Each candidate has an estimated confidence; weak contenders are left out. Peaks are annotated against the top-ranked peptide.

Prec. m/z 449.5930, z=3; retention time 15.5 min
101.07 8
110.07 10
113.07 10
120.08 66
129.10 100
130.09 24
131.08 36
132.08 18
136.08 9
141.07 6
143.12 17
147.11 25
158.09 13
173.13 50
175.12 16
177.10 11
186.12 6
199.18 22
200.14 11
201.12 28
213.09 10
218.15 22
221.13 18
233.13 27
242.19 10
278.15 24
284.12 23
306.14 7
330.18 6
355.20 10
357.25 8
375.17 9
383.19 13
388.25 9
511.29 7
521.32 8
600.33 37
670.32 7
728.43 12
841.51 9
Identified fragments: y1 (147.11), y2 (218.15), y4 (388.25), y6 (600.33), y7 (728.43), y8 (841.51), y10 2+ (521.32), b2 (306.14), y1-H2O (129.10), y1-NH3 (130.09), y2-H2O (200.14), y2-NH3 (201.12), b3-H2O (375.17), a1 (131.08), a2 (278.15), int. PD (213.09), int. IK (242.19), int. PDA (284.12), int. PDAV (383.19), Imm-F (120.08)
Call: (+57.02)-TFSIIKPDAVAK
Confidence: leaning, 70%
Observed mass: 1345.757 Da

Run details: Enzyme used for proteolysis: trypsin. Mass spectrometer Q Exactive HF, fragmentation HCD.